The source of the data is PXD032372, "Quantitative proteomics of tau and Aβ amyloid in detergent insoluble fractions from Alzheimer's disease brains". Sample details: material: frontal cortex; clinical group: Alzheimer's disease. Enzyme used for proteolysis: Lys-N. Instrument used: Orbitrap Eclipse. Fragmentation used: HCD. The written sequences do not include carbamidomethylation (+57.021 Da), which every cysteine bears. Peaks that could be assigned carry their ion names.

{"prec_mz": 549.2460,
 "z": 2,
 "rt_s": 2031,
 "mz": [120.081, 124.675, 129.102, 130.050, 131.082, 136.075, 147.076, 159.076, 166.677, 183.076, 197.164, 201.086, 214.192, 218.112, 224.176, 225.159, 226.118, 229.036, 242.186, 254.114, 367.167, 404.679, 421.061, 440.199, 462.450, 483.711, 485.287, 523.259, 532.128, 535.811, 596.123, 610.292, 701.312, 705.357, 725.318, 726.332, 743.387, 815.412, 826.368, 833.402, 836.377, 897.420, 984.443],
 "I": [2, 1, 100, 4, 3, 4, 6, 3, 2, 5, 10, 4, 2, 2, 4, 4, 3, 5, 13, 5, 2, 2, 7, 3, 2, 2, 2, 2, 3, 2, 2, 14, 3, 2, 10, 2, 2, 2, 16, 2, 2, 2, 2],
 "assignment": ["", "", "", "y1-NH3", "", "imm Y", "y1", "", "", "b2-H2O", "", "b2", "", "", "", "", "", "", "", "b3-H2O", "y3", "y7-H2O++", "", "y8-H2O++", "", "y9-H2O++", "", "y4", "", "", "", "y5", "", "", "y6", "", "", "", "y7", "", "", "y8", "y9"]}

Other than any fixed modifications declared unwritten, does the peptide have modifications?
Yes: acetylation on the N-terminus.

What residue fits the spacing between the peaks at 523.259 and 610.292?
A gap of 87.033 fits serine (S), residue mass 87.032.

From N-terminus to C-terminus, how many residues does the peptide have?
It has 10 residues.

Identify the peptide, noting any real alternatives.
1. [Acetyl]-ASATDSRYGQ	99%